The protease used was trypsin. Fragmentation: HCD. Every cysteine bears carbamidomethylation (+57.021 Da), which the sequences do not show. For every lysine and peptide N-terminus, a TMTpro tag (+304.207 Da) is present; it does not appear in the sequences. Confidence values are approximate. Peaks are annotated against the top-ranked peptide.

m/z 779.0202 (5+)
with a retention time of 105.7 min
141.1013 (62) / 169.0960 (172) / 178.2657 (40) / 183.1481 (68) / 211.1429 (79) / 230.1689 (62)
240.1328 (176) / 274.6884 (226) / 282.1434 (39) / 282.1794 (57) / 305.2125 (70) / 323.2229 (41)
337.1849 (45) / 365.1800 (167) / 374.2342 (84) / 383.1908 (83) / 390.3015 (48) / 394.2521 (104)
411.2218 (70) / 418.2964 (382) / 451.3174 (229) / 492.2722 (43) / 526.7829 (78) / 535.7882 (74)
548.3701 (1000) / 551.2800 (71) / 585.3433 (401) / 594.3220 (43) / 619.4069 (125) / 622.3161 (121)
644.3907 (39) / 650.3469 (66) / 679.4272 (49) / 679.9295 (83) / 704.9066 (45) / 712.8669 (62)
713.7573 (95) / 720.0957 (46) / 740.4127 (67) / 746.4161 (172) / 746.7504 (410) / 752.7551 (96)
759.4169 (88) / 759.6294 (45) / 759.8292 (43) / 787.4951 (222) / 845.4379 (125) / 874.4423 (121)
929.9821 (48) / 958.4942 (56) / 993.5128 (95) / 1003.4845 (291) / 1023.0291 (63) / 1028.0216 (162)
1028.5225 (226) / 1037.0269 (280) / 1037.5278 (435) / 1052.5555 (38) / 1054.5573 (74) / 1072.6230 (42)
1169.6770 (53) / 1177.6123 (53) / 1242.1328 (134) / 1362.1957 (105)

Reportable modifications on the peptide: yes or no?
No, none.

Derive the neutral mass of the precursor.
The calculation (m/z − 1.00728) × 5 returns 3890.065 Da.

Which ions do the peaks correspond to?
- 451.3174: y1 +K
- 548.3701: y2 +P
- 274.6884: y2(2+)
- 619.4069: y3 +A
- 787.4951: y5 +PA
- 394.2521: y5(2+)
- 1072.6230: y8 +PST
- 1169.6770: y9 +P
- 585.3433: y9(2+)
- 704.9066: y12(2+) +PAA
- 418.2964: b1 +L
- 644.3907: b3 +PE
- 759.4169: b4 +D
- 874.4423: b5 +D
- 1003.4845: b6 +E
- 712.8669: b10(2+)
- 845.4379: b13(2+) +PPA
- 993.5128: b17(2+)
- 1037.0269: b18(2+) +S
- 1177.6123: b21(2+) +PLA
- 1242.1328: b22(2+) +E
- 1028.0216: b18-H2O(2+)
- 1028.5225: b18-NH3(2+)
- 390.3015: a1
- 141.1013: internal-PA-CO
- 169.0960: internal-PA
- 183.1481: internal-PL-CO
- 211.1429: internal-PL
- 240.1328: internal-APA
- 282.1434: internal-PPS
- 282.1794: internal-PLA
- 337.1849: internal-PAPA
- 383.1908: internal-PPST
- 411.2218: internal-PLAE
- 551.2800: internal-PPSTPA
- 305.2125: tag ion
- 1037.5278: b18(2+) 13C

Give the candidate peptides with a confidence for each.
LPEDDEPPARPPAPAGASPLAEPAAPPSTPAAPK (very high, 99%)

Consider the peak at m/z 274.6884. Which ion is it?
m/z 274.6884 is y2(2+): the last 2 residues (PK), charge 2+.

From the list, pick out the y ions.
y1, y2, y3, y5, y8, y9 and y12.

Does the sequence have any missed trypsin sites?
It has none.